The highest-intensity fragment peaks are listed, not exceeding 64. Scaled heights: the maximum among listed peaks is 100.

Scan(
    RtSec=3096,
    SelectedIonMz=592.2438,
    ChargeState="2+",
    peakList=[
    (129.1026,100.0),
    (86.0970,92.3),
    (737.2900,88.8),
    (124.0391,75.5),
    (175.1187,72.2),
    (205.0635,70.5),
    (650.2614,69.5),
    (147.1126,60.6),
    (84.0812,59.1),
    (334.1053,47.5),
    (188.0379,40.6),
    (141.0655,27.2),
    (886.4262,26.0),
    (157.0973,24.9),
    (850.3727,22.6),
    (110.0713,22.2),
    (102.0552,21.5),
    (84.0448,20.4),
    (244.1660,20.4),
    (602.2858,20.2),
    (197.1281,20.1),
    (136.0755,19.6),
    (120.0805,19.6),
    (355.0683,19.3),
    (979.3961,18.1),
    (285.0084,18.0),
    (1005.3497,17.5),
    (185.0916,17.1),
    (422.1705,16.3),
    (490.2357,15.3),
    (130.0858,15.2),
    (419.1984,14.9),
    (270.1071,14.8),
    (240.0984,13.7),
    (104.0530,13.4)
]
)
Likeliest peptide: GM[+15.9949]EISPMC[+57.0215]DK - almost certain, 99%
PTMs: oxidation on M2 and carbamidomethylation on C8; Molecular formula: C46H78N12O18S3; Cleavages seen: 6 of 9; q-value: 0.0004; Stretches of unproven order: G1-M2, P6-M7, C8-D9
Peaks accounted for: {"y1 +K": 147.1126, "y3 +C[+57.0215]D": 422.1705, "y5 +PM": 650.2614, "y6 +S": 737.2900, "y7 +I": 850.3727, "b2 +GM[+15.9949]": 205.0635, "b3 +E": 334.1053, "y1-H2O": 129.1026, "y1-NH3": 130.0858, "b2-CH4SO": 141.0655, "b3-CH4SO": 270.1071, "SP-CO internal": 157.0973, "SP internal": 185.0916, "imm(E-H2O)": 84.0448, "imm(K-NH3)": 84.0812, "imm(L/I)": 86.0970, "imm(E)": 102.0552, "imm(M)": 104.0530}

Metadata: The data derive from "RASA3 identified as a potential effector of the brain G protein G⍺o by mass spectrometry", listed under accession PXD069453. This sample is of Mus musculus origin. The protease here was trypsin. The measurements were made on Q Exactive Plus.